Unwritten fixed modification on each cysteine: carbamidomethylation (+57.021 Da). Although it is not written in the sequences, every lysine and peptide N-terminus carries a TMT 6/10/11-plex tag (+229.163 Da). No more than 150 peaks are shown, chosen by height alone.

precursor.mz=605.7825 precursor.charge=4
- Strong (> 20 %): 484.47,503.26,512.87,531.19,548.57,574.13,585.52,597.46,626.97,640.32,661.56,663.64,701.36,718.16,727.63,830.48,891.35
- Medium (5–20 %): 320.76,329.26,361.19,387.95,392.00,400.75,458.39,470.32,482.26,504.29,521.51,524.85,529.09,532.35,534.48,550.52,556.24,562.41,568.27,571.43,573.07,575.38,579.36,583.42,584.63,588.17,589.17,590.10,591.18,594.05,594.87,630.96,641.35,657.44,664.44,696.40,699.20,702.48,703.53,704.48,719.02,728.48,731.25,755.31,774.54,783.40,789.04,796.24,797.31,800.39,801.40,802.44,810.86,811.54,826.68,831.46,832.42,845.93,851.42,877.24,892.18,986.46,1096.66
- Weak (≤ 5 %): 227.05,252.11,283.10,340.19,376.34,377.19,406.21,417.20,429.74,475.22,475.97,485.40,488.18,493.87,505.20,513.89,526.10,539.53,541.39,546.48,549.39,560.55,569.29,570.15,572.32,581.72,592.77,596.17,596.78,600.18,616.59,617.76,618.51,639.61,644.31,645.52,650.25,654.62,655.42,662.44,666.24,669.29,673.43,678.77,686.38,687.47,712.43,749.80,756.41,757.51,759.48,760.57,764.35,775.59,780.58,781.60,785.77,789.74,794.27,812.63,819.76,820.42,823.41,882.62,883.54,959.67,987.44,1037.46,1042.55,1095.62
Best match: VENEEHGAPELWCHPACR
Est. probability: 99%
Other possibilities: none found
PTMs: only the fixed ones
Formula: C100[13C]4H155N30[15N]O32S2
Monoisotopic mass: 2419.1000 Da
Precursor mass error: +0.4 ppm
Share of listed intensity explained: 46%
Cleavages seen: 13 of 17
Protein match: F-box only protein 42 (FBXO42, Q6P3S6)
Residues: 329-346
Organism: Homo sapiens
Precursor neutral mass: 2419.101 Da
Residues the ladder does not order: N3-E4, P9-E10, A16-R18
Peak labels: y3 406.21, y4 503.26, y5 640.32, y6 800.39, y7 986.46, y8^2+ 550.52, y10^2+ 663.64, y11^2+ 699.20, y12^2+ 727.63, y13^2+ 796.24, y13^3+ 531.19, y14^3+ 574.13, b1 329.26, b2 458.39, b4 701.36, b5 830.48, b6^2+ 484.47, b7^2+ 512.87, b8 1095.62, b8^2+ 548.57, b10^2+ 661.56, b11^2+ 718.16, b13^2+ 891.35, y4 isotope 504.29, y5 isotope 641.35, b4 isotope 702.48, y6 isotope 801.40, b5 isotope 831.46, y7 isotope 987.44

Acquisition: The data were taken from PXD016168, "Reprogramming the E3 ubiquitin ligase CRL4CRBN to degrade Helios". This sample is of Homo sapiens origin. Conditions of this sample: run type: fraction series; strain: Jurkat; material: cells; health: T-cell acute lymphoblastic leukemia cell line; time: 4 hours; tmt channels: vehicle (DMSO) x3, ALV1 1 µM, ALV2 1 µM; fraction: 22. Digested with trypsin. The instrument was Orbitrap Fusion Lumos, and the fragmentation method was CID. Fragment tolerance: 0.5 m/z.